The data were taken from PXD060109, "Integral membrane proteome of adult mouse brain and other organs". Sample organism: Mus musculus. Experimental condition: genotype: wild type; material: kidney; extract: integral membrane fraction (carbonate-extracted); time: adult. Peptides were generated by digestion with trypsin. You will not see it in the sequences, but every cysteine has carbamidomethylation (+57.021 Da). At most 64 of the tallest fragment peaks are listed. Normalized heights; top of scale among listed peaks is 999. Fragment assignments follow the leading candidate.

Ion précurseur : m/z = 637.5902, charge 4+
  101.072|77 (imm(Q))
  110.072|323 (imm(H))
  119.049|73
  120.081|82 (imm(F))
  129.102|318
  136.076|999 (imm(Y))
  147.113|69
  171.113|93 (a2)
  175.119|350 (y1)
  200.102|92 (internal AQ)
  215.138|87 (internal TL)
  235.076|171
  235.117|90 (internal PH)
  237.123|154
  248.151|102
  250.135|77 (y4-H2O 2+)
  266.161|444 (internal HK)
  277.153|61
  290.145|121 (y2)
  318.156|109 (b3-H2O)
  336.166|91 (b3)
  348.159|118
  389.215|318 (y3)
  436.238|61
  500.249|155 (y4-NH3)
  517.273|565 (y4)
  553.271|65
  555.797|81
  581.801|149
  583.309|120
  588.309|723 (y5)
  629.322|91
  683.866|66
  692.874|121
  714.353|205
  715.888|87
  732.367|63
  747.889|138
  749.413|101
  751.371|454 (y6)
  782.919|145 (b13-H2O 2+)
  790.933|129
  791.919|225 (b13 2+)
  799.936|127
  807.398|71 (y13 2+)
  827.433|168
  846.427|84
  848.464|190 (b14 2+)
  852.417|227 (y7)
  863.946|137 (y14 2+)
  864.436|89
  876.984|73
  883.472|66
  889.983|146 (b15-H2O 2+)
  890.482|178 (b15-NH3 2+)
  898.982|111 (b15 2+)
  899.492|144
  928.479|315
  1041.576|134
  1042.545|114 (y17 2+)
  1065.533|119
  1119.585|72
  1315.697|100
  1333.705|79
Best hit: TPHKPFLLFRDETLTYAQVDR (almost certain)
PTMs: none
Monoisotopic mass: 2546.3282 Da
Bonds covered: 12 of 20
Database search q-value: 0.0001
Species: Mus musculus
Neutral mass: 2546.332 Da
Likely co-fragmented peptide: M[+15.9949]SLTLMFTTSK (2+, m/z 638.32): y1 = 147.11 | b2 = 235.08 | b3 = 348.16 | y4 = 436.24 | y5 = 583.31 | y6 = 714.35 | y7 = 827.43 | y8 = 928.48